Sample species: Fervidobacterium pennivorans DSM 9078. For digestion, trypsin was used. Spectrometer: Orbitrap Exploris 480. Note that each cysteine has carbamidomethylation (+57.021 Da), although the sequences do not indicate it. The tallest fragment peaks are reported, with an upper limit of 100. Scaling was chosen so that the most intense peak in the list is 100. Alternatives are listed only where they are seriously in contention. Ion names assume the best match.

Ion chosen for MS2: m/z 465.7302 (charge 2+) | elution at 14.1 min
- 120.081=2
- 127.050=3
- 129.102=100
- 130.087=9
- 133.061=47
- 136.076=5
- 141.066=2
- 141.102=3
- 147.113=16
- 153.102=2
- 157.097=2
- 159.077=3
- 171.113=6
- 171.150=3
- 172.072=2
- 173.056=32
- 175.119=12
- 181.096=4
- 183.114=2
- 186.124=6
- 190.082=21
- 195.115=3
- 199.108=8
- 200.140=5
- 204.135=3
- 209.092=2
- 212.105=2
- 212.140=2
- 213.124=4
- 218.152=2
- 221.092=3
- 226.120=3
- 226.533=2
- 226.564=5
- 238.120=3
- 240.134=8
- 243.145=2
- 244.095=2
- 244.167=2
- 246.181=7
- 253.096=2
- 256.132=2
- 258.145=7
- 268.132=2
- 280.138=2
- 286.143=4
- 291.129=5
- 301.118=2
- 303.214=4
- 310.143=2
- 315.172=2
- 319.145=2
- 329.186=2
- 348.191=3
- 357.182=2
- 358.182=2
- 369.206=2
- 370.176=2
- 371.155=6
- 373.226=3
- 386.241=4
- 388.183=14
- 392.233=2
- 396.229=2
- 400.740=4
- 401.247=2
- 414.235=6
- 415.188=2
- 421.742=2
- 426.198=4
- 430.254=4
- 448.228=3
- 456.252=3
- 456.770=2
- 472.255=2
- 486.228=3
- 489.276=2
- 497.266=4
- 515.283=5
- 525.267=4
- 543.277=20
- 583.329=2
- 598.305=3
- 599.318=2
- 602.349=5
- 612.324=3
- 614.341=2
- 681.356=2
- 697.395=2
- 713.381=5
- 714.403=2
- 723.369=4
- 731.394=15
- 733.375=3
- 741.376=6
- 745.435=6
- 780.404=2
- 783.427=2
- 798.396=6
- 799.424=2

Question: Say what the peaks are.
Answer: 133.06 (y1 +N), 190.08 (y2 +G), 291.13 (y3 +T), 388.18 (y4 +P), 258.15 (b2 +KE), 414.24 (b4 +GV), 543.28 (b5 +E), 741.38 (b7 +PT), 798.40 (b8 +G), 172.07 (y2-18), 173.06 (y2-17), 370.18 (y4-18), 371.16 (y4-17), 240.13 (b2-18), 396.23 (b4-18), 199.11 (b4-17^2), 525.27 (b5-18), 723.37 (b7-18), 386.24 (a4), 515.28 (a5), 713.38 (a7)

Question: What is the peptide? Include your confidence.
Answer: KEGVEPTGN, confident, 99%

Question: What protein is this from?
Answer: Zn-dependent protease-like protein (Ferpe_1908, H9UEL4), residues 314 to 322.

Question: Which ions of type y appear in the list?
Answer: y1, y2, y3 and y4.